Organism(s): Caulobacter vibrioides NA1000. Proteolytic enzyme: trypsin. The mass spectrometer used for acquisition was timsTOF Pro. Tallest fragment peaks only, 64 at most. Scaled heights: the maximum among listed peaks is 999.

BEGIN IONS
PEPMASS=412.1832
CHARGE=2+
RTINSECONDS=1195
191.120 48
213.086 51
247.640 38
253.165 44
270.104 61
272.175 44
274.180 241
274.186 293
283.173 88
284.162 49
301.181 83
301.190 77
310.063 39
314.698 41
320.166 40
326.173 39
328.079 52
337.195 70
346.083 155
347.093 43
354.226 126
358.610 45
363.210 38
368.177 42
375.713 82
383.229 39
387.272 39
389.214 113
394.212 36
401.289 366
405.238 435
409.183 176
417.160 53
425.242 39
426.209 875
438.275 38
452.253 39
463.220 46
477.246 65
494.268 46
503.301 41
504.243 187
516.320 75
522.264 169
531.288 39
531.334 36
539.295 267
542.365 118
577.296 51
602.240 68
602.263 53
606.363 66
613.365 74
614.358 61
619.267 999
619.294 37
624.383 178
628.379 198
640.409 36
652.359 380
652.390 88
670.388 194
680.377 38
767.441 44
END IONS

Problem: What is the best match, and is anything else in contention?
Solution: GFDDDVR, probability 0.98

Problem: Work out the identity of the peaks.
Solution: y2 at 274.19, y3 at 389.21, y4 at 504.24, y5-NH3 at 602.24, y5 at 619.27